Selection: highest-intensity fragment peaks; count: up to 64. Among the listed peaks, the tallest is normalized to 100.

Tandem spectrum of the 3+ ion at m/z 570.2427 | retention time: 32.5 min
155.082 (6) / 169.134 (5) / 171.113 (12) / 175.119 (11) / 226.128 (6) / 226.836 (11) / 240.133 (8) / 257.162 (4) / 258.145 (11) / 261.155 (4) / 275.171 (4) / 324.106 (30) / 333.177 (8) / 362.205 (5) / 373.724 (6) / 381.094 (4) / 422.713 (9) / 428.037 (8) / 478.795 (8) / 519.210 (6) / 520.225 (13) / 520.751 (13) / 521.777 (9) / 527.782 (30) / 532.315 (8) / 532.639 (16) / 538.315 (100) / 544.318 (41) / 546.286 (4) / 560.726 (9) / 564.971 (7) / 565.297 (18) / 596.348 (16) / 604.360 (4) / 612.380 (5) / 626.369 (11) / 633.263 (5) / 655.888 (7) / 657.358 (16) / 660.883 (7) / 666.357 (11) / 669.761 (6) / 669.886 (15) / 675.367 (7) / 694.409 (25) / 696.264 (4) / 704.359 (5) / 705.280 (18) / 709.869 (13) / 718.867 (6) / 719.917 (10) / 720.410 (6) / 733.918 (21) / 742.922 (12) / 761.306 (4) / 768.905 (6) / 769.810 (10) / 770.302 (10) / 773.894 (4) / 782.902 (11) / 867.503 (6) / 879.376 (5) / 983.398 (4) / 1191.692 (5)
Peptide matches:
#1 GIASMHC(gsh)SANVGEK 0.40
Ion assignments: 171.11 b2; 258.15 y2-18; 769.81 y12^2; 333.18 y3; 704.36 y7; 546.29 y5

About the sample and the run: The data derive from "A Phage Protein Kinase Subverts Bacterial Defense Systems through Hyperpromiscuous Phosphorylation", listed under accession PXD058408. The sample derives from Escherichia coli. Recorded for this sample: material: cells. Proteins were digested with trypsin. Method used for fragmentation: HCD.